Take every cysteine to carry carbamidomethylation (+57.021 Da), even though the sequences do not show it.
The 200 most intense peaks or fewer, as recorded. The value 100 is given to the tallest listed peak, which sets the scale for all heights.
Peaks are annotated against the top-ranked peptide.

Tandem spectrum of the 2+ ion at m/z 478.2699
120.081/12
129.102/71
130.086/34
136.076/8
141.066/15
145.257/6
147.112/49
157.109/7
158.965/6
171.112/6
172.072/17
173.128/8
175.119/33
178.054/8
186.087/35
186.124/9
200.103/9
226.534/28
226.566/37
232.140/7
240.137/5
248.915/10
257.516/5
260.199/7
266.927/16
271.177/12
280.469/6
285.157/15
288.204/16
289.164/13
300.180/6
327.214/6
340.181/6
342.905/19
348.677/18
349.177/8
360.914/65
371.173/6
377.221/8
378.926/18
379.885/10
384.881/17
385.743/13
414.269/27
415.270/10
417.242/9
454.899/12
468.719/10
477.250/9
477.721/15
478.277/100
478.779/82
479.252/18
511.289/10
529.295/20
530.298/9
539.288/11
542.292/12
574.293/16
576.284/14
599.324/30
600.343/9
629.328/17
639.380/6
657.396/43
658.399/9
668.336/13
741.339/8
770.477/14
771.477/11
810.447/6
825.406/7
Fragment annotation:
y1: 175.119
y2: 288.204
y3: 417.242
y5: 629.328
b2: 171.112
b3: 327.214
b5: 539.288
b6: 668.336
y1-H2O: 157.109
y2-NH3: 271.177
y7-NH3: 825.406
First choice: LGRPDELR
How sure: weak
Other possibilities: IGRPDELR [weak]
The I/L forms fit the peaks equally well.

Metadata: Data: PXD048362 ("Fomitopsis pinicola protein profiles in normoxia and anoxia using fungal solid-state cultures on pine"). The sample derives from Fomitopsis pinicola. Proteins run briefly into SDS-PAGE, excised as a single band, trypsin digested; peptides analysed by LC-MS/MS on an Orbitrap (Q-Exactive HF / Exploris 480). Protein digestion was performed with trypsin. Instrument | Orbitrap Exploris 480.